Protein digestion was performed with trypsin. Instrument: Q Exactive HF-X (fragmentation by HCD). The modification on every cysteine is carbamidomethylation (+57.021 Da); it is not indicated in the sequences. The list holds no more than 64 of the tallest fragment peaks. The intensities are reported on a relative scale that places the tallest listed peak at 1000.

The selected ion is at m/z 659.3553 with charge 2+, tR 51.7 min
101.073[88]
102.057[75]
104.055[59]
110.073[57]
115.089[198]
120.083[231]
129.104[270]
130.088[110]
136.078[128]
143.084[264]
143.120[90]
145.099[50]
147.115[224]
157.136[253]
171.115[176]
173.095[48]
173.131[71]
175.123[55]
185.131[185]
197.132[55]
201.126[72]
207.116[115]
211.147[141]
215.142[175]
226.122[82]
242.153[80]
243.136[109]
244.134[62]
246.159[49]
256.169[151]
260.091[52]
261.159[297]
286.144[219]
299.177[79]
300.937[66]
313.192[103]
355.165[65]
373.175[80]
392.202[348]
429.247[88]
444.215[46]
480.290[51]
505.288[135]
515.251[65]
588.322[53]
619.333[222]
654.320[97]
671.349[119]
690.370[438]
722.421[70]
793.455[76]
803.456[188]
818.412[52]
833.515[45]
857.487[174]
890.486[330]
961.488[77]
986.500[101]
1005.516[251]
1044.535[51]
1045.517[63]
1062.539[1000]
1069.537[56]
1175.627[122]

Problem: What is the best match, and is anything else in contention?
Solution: {"AAIGDSLANIMNK": 0.99}

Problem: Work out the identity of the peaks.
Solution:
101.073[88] unknown
102.057[75] unknown
104.055[59] imm. M
110.073[57] unknown
115.089[198] a(2)
120.083[231] unknown
129.104[270] y(1)-18
130.088[110] y(1)-17
136.078[128] unknown
143.084[264] b(2)
143.120[90] internal IG-28
145.099[50] unknown
147.115[224] y(1)
157.136[253] internal AI-28
171.115[176] internal IG
173.095[48] unknown
173.131[71] internal SL-28
175.123[55] unknown
185.131[185] internal AI
197.132[55] unknown
201.126[72] internal SL
207.116[115] unknown
211.147[141] unknown
215.142[175] unknown
226.122[82] unknown
242.153[80] internal AIG
243.136[109] unknown
244.134[62] y(2)-17
246.159[49] unknown
256.169[151] b(3)
260.091[52] internal GDS
261.159[297] y(2)
286.144[219] internal IGD
299.177[79] internal LAN
300.937[66] unknown
313.192[103] b(4)
355.165[65] unknown
373.175[80] internal IGDS
392.202[348] y(3)
429.247[88] unknown
444.215[46] unknown
480.290[51] unknown
505.288[135] y(4)
515.251[65] b(6)
588.322[53] y(11)^2
619.333[222] y(5)
654.320[97] unknown
671.349[119] unknown
690.370[438] y(6)
722.421[70] unknown
793.455[76] unknown
803.456[188] y(7)
818.412[52] unknown
833.515[45] unknown
857.487[174] unknown
890.486[330] y(8)
961.488[77] unknown
986.500[101] unknown
1005.516[251] y(9)
1044.535[51] y(10)-18
1045.517[63] y(10)-17
1062.539[1000] y(10)
1069.537[56] unknown
1175.627[122] y(11)

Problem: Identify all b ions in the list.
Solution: b2, b3, b4 and b6.

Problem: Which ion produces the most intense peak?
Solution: Peak m/z 1062.539 -> y(10): the last 10 residues (GDSLANIMNK), charge 1+.